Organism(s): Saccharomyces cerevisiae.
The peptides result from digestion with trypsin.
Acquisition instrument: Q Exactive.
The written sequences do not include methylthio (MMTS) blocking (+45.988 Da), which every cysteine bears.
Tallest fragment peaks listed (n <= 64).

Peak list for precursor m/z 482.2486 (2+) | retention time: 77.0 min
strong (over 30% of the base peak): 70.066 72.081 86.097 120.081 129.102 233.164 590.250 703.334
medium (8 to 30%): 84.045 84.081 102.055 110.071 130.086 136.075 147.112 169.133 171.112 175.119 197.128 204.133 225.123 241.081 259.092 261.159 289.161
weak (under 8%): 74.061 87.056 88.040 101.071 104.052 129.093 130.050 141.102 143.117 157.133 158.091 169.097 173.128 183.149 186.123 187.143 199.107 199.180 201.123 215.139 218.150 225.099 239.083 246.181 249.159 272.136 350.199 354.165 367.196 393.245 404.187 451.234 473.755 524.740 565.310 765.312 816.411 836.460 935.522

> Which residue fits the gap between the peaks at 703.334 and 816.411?
The step is 113.077; leucine or isoleucine (L/I) has residue mass 113.084 and matches it.

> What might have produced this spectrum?
1. FLLGEDNR 0.99

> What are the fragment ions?
* 175.12 = y1
* 289.16 = y2
* 404.19 = y3
* 590.25 = y5
* 703.33 = y6
* 816.41 = y7
* 261.16 = b2
* 158.09 = y1-NH3
* 272.14 = y2-NH3
* 233.16 = a2
* 143.12 = int LG-CO
* 171.11 = int LG
* 84.05 = immonium E-H2O
* 86.10 = immonium L/I
* 87.06 = immonium N
* 88.04 = immonium D
* 102.06 = immonium E
* 120.08 = immonium F

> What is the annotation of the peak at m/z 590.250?
Ion y5 is the peak at m/z 590.250: the last 5 residues (GEDNR), charge 1+.

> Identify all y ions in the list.
y1, y2, y3, y5, y6 and y7.